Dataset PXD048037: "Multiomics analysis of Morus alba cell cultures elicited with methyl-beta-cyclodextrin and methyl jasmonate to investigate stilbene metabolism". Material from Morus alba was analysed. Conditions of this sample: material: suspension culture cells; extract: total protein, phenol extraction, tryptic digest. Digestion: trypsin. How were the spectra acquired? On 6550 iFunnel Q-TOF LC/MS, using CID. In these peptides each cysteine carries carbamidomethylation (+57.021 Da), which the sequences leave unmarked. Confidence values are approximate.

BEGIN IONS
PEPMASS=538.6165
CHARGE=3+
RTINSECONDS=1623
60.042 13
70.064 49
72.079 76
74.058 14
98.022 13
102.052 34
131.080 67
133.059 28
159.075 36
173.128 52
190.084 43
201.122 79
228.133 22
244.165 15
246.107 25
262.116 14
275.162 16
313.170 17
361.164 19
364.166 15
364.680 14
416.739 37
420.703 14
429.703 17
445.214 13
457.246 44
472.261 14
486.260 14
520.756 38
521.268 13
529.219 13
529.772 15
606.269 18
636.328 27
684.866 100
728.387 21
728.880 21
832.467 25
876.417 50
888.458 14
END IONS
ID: SASPPAAAEPSVAPHPK, probability 0.90
PTMs: none | Theoretical neutral mass: 1612.8209 Da | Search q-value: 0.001 | Source protein: Peroxisomal membrane protein PEX14 (L484_015016, W9RQB1) | Location: 322-338 | Precursor neutral mass: 1612.828 Da | Order not shown by the fragments: S1-A2, P4-E9, P10-V12, A13-H15, P16-K17
Ion assignments: 244.165 [y2], 275.162 [y5^2], 832.467 [y8], 416.739 [y8^2], 684.866 [y14^2], 728.387 [y15^2], 159.075 [b2], 246.107 [b3], 472.261 [y9-18^2], 131.080 [a2], 70.064 [immonium P], 72.079 [immonium V]